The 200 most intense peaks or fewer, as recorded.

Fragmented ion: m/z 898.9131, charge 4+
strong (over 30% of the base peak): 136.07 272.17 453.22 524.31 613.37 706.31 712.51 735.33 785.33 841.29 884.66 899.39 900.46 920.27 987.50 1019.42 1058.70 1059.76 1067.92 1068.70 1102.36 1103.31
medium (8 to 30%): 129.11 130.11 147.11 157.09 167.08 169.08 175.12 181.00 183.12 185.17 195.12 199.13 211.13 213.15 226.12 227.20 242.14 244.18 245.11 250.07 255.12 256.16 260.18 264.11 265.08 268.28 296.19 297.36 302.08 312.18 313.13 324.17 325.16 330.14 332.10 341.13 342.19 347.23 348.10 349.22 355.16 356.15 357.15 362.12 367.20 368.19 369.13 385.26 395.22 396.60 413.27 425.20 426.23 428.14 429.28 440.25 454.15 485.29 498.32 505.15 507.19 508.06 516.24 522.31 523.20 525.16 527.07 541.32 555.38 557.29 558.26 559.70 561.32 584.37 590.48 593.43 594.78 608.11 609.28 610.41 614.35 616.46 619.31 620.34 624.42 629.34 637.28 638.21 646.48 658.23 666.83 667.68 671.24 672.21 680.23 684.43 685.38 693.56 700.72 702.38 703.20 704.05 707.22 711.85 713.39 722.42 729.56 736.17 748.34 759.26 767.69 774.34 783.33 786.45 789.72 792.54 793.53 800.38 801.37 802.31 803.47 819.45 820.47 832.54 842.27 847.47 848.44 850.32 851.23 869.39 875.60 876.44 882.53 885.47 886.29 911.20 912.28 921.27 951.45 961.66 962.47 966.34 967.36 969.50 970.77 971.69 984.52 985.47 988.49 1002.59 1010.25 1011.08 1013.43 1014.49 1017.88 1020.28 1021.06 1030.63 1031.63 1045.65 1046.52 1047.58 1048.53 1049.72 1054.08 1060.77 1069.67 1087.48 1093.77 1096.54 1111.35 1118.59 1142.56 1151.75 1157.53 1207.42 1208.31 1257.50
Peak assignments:
175.12 → y1
272.17 → y2
624.42 → y5
792.54 → y7
1047.58 → y10
524.31 → y10²⁺
1118.59 → y11
841.29 → y16²⁺
884.66 → y17²⁺
920.27 → y18²⁺
970.77 → y19²⁺
1019.42 → y20²⁺
671.24 → b6-H3PO4
428.14 → y3 or b3-H2O
1102.36 → y21²⁺ or y22-H3PO4²⁺
1048.53 → y10 13C
Rank 1: T(ph)PS(ph)PPEEPSPLPS(ph)PTASPNHTLAPASPAPVRPR
Reliability: 0.30
Close rivals: TPS(ph)PPEEPS(ph)PLPS(ph)PTASPNHTLAPASPAPVRPR, 0.30; T(ph)PS(ph)PPEEPS(ph)PLPSPTASPNHTLAPASPAPVRPR, 0.15; T(ph)PSPPEEPS(ph)PLPS(ph)PTASPNHTLAPASPAPVRPR, 0.15
The peaks do not settle the modification site.
Protein match: Amphiphysin (Amph, Q7TQF7) | Measured neutral mass: 3591.623 Da

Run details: The analysed material came from Mus musculus. MS instrument: Orbitrap Fusion Lumos. Fragments were measured at unit resolution, so match them within 0.5 m/z.